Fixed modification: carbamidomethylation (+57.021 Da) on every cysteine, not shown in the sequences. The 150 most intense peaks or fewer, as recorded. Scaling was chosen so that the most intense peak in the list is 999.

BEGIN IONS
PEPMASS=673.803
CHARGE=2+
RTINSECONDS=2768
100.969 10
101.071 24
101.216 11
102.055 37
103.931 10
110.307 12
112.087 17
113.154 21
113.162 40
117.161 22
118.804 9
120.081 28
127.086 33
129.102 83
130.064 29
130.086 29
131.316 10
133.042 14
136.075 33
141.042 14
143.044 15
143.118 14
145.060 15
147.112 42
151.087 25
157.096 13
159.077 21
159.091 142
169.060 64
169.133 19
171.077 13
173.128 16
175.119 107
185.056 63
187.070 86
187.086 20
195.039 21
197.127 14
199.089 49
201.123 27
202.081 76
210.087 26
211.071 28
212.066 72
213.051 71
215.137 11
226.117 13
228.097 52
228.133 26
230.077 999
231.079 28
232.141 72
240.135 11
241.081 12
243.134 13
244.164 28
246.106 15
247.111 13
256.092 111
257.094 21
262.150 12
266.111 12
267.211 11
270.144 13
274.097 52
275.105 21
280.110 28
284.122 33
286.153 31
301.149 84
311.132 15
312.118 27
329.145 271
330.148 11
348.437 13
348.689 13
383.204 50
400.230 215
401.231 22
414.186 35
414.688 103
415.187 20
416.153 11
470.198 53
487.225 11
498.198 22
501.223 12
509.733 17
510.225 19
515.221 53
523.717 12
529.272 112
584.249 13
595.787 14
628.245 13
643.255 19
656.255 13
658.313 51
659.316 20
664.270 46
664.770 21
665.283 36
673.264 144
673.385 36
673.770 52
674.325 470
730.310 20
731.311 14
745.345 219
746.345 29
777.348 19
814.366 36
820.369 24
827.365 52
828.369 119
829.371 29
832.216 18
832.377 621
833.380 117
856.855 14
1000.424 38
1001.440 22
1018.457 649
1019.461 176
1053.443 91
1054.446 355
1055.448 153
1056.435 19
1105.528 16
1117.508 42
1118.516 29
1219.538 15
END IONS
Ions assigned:
m/z 175.12: y1 +R
m/z 400.23: y3 +PQ
m/z 529.27: y4 +E
m/z 658.31: y5 +E
m/z 745.35: y6 +S
m/z 832.38: y7 +S
m/z 1018.46: y8 +W
m/z 509.73: y8^2+
m/z 230.08: b2 +DN
m/z 329.15: b3 +V
m/z 515.22: b4 +W
m/z 286.15: y2-NH3
m/z 383.20: y3-NH3
m/z 814.37: y7-H2O
m/z 501.22: y8-NH3^2+
m/z 212.07: b2-H2O
m/z 213.05: b2-NH3
m/z 311.13: b3-H2O
m/z 312.12: b3-NH3
m/z 498.20: b4-NH3
m/z 584.25: b5-H2O
m/z 202.08: a2
m/z 301.15: a3
m/z 487.23: a4
m/z 665.28: p-NH3^2+
m/z 226.12: int. PQ
m/z 101.07: immonium Q
m/z 102.06: immonium E
m/z 112.09: immonium R-NH3
m/z 159.09: immonium W
m/z 231.08: b2 M+1
m/z 330.15: b3 M+1
m/z 401.23: y3 M+1
m/z 659.32: y5 M+1
m/z 746.35: y6 M+1
m/z 833.38: y7 M+1
m/z 1019.46: y8 M+1
Peptide matches:
1. DNVWSSEEPQR [0.99]
Modifications: none; Chemical formula: C56H83N17O22; Calculated mass: 1345.5899 Da; Explained intensity: 54%; Bond coverage: 8 of 10; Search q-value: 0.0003; Neutral mass: 1345.591 Da; Order taken from the database: D1-N2, P9-Q10

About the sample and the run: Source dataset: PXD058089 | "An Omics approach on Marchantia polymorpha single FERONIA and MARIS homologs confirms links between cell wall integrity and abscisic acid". Sampled organism(s): Marchantia polymorpha. Recorded for this sample: run type: fraction series; material: thallus with rhizoids; pooled conditions: Tak-1, Tak-2, Mpfer-1, Mpmri-1; extract: strong cation exchange fractionation; fraction: SCX fraction 5. Protease for the digest: trypsin. Mass spectrometer: Q Exactive Plus. Fragmentation method: HCD.